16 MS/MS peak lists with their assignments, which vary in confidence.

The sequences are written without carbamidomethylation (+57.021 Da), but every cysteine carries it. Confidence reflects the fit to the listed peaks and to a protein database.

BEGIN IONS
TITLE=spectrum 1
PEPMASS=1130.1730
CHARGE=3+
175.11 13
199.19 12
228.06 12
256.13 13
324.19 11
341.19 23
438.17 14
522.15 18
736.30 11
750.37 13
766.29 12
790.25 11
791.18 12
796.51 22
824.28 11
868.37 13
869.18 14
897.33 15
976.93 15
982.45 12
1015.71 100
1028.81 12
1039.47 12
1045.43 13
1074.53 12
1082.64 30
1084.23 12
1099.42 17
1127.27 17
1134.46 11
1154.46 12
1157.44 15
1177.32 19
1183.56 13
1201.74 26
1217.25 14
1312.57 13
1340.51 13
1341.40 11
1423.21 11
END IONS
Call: none found

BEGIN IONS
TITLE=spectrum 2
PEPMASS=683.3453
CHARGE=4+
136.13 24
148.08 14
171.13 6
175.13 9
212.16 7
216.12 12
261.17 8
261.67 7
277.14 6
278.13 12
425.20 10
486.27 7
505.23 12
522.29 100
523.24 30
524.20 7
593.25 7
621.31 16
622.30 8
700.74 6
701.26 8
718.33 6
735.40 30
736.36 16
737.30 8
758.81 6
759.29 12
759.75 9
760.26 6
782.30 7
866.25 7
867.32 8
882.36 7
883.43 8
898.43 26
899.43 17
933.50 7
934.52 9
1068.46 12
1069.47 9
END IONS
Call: unassigned

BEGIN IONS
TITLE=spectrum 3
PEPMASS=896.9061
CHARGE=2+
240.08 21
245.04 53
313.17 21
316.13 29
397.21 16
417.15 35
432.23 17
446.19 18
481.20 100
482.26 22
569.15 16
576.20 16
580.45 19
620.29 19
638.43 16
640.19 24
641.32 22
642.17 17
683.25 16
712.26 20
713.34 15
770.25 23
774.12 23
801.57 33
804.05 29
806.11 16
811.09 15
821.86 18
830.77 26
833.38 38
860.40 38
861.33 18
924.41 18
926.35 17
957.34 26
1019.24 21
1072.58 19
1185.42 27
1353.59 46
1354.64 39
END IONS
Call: no peptide assigned

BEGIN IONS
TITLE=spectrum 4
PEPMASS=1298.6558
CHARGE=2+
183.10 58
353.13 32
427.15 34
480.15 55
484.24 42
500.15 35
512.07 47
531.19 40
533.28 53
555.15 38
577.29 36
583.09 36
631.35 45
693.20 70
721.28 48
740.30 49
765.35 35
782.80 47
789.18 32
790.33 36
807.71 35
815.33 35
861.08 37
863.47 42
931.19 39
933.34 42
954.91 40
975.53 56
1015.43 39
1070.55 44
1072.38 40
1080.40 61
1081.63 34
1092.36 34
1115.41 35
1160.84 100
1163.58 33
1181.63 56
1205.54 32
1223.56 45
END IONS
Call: VVILQACETGKQSETNAFSSLASR (0.45) or none of these (0.55)
Peak identities: b11-H2O 1181.63, y5 533.28

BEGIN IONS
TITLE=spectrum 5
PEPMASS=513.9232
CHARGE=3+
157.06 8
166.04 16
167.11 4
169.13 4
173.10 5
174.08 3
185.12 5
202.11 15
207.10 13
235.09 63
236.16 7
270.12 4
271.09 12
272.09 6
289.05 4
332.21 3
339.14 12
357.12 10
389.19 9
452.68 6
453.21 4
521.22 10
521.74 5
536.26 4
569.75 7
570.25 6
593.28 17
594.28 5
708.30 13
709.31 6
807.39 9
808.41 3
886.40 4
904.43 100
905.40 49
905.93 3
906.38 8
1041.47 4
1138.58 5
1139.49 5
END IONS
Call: none found

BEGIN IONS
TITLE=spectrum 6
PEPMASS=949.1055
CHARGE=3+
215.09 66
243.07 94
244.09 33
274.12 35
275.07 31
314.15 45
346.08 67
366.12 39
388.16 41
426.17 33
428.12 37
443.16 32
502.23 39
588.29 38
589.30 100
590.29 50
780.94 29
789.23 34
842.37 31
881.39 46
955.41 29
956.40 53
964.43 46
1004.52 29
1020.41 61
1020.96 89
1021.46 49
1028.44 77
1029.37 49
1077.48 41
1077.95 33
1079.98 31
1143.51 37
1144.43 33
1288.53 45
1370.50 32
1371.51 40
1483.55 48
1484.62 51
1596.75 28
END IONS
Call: unidentified

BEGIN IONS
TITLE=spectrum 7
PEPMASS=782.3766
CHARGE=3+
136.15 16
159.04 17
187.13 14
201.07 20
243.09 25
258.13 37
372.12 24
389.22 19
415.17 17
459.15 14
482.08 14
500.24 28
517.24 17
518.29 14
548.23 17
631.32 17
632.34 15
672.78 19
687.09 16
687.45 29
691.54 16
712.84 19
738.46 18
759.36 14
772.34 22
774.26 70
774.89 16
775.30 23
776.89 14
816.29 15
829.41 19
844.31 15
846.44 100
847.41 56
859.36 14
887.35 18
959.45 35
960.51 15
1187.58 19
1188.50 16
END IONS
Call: no peptide assigned

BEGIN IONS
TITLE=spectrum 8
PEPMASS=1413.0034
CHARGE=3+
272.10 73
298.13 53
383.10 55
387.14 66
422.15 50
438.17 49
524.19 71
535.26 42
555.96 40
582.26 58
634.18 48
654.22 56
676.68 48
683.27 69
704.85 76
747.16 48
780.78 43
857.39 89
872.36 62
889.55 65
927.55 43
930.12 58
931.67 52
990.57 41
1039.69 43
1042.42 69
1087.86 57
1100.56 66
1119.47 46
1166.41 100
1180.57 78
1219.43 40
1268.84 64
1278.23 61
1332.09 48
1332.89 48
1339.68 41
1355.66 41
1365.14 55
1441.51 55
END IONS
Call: unknown

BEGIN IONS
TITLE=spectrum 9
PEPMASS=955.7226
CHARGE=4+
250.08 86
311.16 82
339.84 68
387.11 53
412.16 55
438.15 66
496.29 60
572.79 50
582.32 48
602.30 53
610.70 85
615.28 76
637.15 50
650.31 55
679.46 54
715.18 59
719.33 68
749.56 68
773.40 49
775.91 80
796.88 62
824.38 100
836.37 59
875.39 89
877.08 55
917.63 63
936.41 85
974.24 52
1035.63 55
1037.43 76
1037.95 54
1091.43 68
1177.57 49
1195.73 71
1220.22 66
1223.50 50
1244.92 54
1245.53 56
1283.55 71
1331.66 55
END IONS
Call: no peptide assigned

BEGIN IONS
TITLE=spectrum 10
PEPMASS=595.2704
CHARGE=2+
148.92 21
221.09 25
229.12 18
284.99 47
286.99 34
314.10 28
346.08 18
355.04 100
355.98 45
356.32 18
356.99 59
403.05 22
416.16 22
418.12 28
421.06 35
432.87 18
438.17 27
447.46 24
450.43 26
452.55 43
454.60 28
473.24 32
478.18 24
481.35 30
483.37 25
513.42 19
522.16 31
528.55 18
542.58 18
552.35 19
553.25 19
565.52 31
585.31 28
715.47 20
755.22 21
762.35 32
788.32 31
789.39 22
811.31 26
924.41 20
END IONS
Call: no reliable match

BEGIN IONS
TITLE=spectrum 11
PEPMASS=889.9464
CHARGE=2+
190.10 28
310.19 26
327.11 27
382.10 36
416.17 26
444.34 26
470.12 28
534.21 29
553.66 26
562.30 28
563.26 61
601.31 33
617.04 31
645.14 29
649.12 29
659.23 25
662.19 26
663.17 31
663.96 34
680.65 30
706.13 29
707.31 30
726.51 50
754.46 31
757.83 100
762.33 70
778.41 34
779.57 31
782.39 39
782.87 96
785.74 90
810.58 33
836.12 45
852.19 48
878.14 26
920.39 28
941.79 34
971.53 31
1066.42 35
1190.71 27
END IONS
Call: none found

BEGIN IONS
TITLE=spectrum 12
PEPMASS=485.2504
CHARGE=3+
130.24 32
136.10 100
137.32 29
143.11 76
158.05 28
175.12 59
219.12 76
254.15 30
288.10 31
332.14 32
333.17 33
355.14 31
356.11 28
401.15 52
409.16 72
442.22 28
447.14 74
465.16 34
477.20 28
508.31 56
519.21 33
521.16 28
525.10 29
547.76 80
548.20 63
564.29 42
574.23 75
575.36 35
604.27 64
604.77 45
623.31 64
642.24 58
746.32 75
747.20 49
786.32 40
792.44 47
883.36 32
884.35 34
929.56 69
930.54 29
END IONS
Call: GLCGHHDLYIIR (0.98)
Peak identities: imm Y 136.10, a2 143.11, y7 929.56, y1 175.12, y10²⁺ 642.24, y3 401.15, y6 792.44, y4 564.29, y7²⁺ 465.16, b6²⁺ 332.14, y2 288.10, b5-H2O²⁺ or b7-H2O³⁺ 254.15, y7+i 930.54, b5 or y8-H2O²⁺ 525.10, y1-NH3 158.05

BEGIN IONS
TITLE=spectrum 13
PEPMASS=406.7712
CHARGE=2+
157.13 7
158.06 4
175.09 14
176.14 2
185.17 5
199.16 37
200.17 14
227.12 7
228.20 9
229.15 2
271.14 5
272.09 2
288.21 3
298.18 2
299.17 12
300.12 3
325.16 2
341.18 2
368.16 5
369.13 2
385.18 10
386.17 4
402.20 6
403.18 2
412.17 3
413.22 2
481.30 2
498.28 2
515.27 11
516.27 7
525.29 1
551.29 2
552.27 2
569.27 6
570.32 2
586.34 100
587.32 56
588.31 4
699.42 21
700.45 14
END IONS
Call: IIAINLR (0.85) or ILANILR (0.10)
Different peptides fit this precursor.
Peak identities, assuming the first: y5 586.34, a2 199.16, y6 699.42, y1 175.09, y4 515.27, y3-NH3 385.18, y1-H2O 157.13, b2 227.12, y3 402.20, y5-NH3 569.27, y2-NH3 271.14, y3-NH3+i 386.17, y2 288.21, y5-NH3+i 570.32, b3 298.18, y3+i 403.18, b5 525.29

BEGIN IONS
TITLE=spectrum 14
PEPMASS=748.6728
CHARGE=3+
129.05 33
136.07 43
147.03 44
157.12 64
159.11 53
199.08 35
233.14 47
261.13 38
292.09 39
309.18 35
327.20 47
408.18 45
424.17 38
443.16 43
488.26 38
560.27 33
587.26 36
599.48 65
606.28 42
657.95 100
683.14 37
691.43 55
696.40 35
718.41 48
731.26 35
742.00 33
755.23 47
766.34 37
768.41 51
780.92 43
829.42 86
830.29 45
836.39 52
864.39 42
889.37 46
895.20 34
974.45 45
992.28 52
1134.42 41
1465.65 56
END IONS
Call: none found

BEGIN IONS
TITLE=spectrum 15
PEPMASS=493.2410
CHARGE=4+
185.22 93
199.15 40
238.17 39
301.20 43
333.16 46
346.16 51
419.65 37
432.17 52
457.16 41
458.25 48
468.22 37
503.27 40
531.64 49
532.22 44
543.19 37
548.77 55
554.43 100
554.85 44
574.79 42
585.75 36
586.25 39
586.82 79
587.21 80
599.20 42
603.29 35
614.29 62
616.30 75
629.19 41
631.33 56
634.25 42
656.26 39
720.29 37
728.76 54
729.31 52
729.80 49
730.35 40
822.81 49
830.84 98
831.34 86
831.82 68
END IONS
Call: no peptide assigned

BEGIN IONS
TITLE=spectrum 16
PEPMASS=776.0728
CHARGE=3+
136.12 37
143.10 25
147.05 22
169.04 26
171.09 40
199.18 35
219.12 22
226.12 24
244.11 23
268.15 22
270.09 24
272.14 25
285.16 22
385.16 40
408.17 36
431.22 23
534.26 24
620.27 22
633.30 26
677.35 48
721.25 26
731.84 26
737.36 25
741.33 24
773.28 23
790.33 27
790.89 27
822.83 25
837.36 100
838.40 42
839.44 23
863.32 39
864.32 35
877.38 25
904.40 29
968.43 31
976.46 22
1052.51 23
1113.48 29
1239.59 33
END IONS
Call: VGVGALSVGLGM(ox)GVHIWGPDFGGK (0.90)
Peak identities: y7 677.35, y8 863.32, y4 408.17, y10 1113.48, y14²⁺ 737.36, y16²⁺ 822.83, y3-NH3 244.11, y9 976.46, y6 620.27, y1 147.05, a4 285.16

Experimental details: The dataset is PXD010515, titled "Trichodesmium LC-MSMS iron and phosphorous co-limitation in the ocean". Sample: Trichodesmium erythraeum IMS101. Trichodesmium erythraeum IMS101 was grown under replete, iron-limited, phosphorus-limited and Fe/P co-limited conditions. Cell lines had been selected under 380 or 750 ppm CO2 for about 7 years. The study compares label-free proteomes across nutrient and CO2 treatments with three biological replicates each. Sample details: strain: IMS101. Digested with trypsin. Instrument for these spectra: Orbitrap Fusion. Expect fragment mass errors of up to 0.5 m/z.